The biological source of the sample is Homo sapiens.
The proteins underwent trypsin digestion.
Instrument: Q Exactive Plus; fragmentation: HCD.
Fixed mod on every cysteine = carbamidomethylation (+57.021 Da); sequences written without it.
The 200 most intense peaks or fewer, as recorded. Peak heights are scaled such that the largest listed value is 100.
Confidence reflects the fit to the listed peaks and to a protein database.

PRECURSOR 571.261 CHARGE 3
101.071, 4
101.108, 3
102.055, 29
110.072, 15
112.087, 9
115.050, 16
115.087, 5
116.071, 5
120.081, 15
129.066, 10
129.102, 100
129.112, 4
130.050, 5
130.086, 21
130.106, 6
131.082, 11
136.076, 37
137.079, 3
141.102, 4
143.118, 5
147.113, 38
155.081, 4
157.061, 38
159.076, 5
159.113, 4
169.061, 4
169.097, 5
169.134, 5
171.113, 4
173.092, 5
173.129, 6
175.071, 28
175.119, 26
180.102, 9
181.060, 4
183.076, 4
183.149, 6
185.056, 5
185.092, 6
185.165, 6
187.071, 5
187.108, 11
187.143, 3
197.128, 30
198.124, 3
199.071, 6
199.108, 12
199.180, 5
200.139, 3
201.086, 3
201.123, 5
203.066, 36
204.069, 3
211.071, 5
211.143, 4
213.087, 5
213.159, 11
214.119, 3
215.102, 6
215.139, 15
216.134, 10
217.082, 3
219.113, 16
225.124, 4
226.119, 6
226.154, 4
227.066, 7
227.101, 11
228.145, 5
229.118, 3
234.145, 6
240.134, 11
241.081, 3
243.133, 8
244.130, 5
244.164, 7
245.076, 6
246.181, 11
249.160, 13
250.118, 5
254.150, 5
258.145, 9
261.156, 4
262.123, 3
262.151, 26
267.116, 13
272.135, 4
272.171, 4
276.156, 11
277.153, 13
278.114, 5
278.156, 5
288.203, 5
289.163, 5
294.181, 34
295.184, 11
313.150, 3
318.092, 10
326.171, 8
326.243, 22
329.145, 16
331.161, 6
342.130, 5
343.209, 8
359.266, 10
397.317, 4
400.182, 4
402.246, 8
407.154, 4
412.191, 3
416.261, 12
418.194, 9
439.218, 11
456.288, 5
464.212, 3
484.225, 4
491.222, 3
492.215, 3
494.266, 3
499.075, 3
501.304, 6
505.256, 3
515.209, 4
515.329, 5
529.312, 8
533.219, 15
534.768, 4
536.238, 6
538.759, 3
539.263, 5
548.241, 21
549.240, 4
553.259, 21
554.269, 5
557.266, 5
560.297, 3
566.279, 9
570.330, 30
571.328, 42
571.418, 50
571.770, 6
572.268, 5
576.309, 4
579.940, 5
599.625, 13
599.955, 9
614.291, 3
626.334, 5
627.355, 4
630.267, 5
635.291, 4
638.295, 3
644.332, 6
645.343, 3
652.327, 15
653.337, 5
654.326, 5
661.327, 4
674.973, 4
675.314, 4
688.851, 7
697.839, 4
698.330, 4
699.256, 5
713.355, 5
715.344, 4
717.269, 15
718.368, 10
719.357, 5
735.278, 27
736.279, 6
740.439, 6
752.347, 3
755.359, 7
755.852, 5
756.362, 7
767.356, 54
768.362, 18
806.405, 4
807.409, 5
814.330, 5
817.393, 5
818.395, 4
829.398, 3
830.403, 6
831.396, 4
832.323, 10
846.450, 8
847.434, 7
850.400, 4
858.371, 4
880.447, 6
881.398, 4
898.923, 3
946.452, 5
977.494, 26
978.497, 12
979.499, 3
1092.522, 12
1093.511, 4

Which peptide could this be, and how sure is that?
SDDSSKDPIDVNYEK
Chance of being right: 0.99
Close rivals: nothing close

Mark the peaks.
immonium K 101.108; immonium E 102.055; y1-H2O 129.102; y1-NH3 130.086; immonium Y 136.076; immonium Y 13C 137.079; y1 147.113; a2 175.071; b2-H2O 185.056; b2 203.066; b2 13C 204.069; y2-H2O 258.145; y2 276.156; internal-SKD-H2O 313.150; b3 318.092; internal-DPI 326.171; internal-DVN 329.145; internal-SKD 331.161; internal-NYE 407.154; internal-DSSK 418.194; y3 439.218; b9-H2O(2+) 464.212; y4-NH3 536.238; y4 553.259; y5 652.327; y11(2+) 654.326; y12(2+) 697.839; b7-H2O 717.269; b7 735.278; b7 13C 736.279; y13(2+) 755.359; y6 767.356; y6 13C 768.362; b8-H2O 814.330; b8 832.323; y7 880.447; y8 977.494; y8 13C 978.497; y8 13C2 979.499; y9 1092.522

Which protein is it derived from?
Poly [ADP-ribose] polymerase 1 (PARP1, P09874), residues 782 to 796.

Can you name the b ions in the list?
b2, b3, b7 and b8.

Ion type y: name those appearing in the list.
y1, y2, y3, y4, y5, y6, y7, y8, y9, y11, y12 and y13.